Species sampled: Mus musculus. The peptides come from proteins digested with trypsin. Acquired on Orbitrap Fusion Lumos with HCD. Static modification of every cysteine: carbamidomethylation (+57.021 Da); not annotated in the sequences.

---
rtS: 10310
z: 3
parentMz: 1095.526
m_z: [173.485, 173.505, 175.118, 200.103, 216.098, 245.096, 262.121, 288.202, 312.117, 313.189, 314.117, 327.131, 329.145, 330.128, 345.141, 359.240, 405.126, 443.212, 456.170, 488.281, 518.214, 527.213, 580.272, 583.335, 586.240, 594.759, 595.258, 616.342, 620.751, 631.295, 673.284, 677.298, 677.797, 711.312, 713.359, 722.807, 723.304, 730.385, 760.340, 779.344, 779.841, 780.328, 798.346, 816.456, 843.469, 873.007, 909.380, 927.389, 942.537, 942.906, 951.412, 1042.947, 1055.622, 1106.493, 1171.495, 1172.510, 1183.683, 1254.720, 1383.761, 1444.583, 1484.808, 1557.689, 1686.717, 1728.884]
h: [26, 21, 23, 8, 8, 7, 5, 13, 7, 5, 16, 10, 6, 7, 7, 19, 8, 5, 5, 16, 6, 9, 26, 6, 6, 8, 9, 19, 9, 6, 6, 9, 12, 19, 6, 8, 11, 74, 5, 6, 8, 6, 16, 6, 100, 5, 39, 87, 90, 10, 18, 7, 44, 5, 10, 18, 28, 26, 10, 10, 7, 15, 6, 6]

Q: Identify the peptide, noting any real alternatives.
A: (ac)-ASEIHMSEPM(ox)CLIENTEAQLVINQEALR
Certainty: 99%

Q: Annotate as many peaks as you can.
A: y1 at 175.118; int AQ at 200.103; int NT at 216.098; int PM(ox) at 245.096; y2 at 288.202; b3-H2O at 312.117; int AQL at 313.189; int ENT-H2O at 327.131; int EAQ at 329.145; b3 at 330.128; int ENT at 345.141; y3 at 359.240; int PM(ox)C at 405.126; b4 at 443.212; y4 at 488.281; int PM(ox)CL at 518.214; b5 at 580.272; y10-H2O 2+ at 583.335; b10 2+ at 586.240; y5 at 616.342; int PM(ox)CLI at 631.295; b6 at 711.312; y6-NH3 at 713.359; b12 2+ at 722.807; b12 2+ M+1 at 723.304; y6 at 730.385; int PM(ox)CLIE at 760.340; b13 2+ at 779.344; b13 2+ M+1 at 779.841; b7-H2O at 780.328; b7 at 798.346; y7 at 843.469; b8-H2O at 909.380; b8 at 927.389; y8 at 942.537; b16-NH3 2+ at 942.906; b16 2+ at 951.412; b18-NH3 2+ at 1042.947; y9 at 1055.622; y10 at 1183.683; y11 at 1254.720; y12 at 1383.761; b12 at 1444.583; y13 at 1484.808; b13 at 1557.689; b14 at 1686.717

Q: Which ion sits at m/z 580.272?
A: The peak at m/z 580.272 is assigned to b5, which represents the first 5 residues (ASEIH), charge 1+.

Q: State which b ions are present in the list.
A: b3, b4, b5, b6, b7, b8, b10, b12, b13, b14 and b16.